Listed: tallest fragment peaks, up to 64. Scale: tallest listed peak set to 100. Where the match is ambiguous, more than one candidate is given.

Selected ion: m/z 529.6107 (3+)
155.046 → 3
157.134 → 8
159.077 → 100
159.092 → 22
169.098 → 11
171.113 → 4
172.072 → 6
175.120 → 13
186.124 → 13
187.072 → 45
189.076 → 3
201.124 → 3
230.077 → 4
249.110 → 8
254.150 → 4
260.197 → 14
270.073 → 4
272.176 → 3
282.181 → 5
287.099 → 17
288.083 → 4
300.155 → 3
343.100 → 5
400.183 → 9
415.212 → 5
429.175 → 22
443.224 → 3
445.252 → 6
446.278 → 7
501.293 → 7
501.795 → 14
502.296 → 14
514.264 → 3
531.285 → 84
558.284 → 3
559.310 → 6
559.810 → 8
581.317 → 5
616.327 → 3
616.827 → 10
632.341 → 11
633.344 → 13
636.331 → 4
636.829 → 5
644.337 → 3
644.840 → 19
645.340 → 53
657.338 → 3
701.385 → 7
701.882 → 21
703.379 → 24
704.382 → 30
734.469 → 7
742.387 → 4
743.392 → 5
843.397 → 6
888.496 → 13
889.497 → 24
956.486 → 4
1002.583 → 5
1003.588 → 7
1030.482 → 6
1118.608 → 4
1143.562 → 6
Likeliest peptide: DALGNDIK(+57.02)AGEWLK
How sure: probable, 90%
Modifications: carbamidomethylation on K8
Precursor mass error: +0.2 ppm
Share of listed intensity explained: 35%
Protein: Cytochrome b6-f complex iron-sulfur subunit, chloroplastic (petC, P49728)
Residues: 84-97
Peak assignments:
* 260.197 = y2
* 446.278 = y3
* 632.341 = y5
* 703.379 = y6
* 888.496 = y7
* 501.293 = y8 2+
* 644.337 = y11 2+
* 187.072 = b2
* 300.155 = b3
* 159.077 = a2
* 287.099 = internal GND
* 400.183 = internal LGND
* 443.224 = internal K(+57.02)AGE
* 159.092 = immonium W

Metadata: Taxonomy: Chlamydomonas reinhardtii. Proteins were proteolysed with trypsin. Which instrument? Orbitrap Exploris 480.